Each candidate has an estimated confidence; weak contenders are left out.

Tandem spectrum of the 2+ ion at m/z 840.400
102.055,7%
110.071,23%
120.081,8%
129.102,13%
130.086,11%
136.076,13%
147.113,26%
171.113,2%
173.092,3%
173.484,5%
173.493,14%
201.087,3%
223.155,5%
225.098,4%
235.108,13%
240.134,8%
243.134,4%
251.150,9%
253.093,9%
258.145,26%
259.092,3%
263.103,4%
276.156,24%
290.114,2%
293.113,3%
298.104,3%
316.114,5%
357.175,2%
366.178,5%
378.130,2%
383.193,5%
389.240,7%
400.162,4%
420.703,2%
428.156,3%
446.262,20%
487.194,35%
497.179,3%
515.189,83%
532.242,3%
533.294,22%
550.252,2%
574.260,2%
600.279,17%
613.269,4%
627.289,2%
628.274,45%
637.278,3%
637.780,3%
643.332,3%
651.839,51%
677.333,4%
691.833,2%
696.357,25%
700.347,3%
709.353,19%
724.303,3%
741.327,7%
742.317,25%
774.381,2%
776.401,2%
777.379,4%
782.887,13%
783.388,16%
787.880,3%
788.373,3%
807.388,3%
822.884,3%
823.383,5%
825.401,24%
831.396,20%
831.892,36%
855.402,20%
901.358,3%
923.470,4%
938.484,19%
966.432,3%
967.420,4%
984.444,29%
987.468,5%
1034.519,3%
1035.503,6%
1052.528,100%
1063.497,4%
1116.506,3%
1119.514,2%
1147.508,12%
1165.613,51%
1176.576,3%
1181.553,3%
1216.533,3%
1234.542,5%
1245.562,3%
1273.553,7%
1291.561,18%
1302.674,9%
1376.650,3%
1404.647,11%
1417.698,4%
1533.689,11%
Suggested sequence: DFDHINLEYSGLEK (0.99)
Chemical formula: C75H110N18O26; Monoisotopic mass: 1678.7839 Da; Matched intensity: 89%; Cleavages seen: 13 of 13; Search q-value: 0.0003; Order taken from the database: none
Interpreted peaks: 102.06 (Imm-E); 110.07 (Imm-H); 120.08 (Imm-F); 129.10 (y1-H2O); 130.09 (y1-NH3); 136.08 (Imm-Y); 147.11 (y1); 171.11 (int GL); 223.16 (int HI-CO); 225.10 (int DH-CO); 235.11 (a2); 243.13 (int LE); 251.15 (int HI); 253.09 (int DH); 258.15 (y2-H2O); 263.10 (b2); 276.16 (y2); 293.11 (int EY); 357.18 (int NLE); 366.18 (int DHI); 378.13 (b3); 389.24 (y3); 400.16 (int FDH); 446.26 (y4); 487.19 (a4); 497.18 (b4-H2O); 515.19 (b4); 533.29 (y5); 574.26 (b9 2+); 600.28 (a5); 628.27 (b5); 637.28 (b11-H2O 2+); 637.78 (b11-H2O 2+ isotope); 643.33 (y11-NH3 2+); 651.84 (y11 2+); 696.36 (y6); 700.35 (y12-H2O 2+); 709.35 (y12 2+); 724.30 (b6-H2O); 742.32 (b6); 774.38 (y13-NH3 2+); 782.89 (y13 2+); 783.39 (y13 2+ isotope); 807.39 (y7-H2O); 825.40 (y7); 831.40 (parent-H2O 2+); 831.89 (parent-NH3 2+); 855.40 (b7); 938.48 (y8); 966.43 (b8-H2O); 967.42 (b8-NH3); 984.44 (b8); 1034.52 (y9-H2O); 1035.50 (y9-NH3); 1052.53 (y9); 1119.51 (a9); 1147.51 (b9); 1165.61 (y10); 1216.53 (b10-H2O); 1234.54 (b10); 1273.55 (b11-H2O); 1291.56 (b11); 1302.67 (y11); 1376.65 (a12); 1404.65 (b12); 1417.70 (y12); 1533.69 (b13)

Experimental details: For digestion, trypsin was used. Acquisition: HCD on Orbitrap Fusion.